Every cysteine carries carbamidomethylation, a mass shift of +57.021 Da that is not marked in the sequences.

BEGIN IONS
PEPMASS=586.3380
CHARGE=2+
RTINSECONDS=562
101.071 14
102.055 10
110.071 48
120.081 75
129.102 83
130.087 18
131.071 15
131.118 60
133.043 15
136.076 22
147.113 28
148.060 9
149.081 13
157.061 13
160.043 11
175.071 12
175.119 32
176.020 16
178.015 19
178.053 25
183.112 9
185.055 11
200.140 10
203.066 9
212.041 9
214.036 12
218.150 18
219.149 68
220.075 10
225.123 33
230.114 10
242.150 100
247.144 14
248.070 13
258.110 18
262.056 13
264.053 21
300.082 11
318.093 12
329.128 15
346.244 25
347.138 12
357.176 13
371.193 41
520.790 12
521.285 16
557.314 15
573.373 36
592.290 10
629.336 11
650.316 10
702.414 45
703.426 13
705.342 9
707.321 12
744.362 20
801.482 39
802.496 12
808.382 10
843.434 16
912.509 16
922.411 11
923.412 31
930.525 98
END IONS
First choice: LQEVEGAVKAK (confident, 99%)
Chemical formula: C51H90N14O17
Monoisotopic mass: 1170.6608 Da
Precursor mass error: +0.5 ppm
Matched intensity: 45%
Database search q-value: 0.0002
From protein: Myosin-11 (Myh11, O08638)
Fragment annotation: 147.113 y1 | 218.150 y2 | 346.244 y3 | 573.373 y6 | 702.414 y7 | 801.482 y8 | 930.525 y9 | 242.150 b2 | 371.193 b3 | 129.102 y1-18 | 130.087 y1-17 | 200.140 y2-18 | 912.509 y9-18 | 520.790 y10-18^2 | 521.285 y10-17^2 | 225.123 b2-17 | 258.110 int EGA | 357.176 int QEV | 101.071 immonium Q | 102.055 immonium E

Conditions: The sample was obtained from Mus musculus. Conditions of this sample: strain: C57BL/6; material: testis lysate; treatment: anti-TSSK2 immunoprecipitation; extract: co-immunoprecipitation on Protein G beads. Cleaved with trypsin. How were the spectra acquired? On Q Exactive HF, using HCD.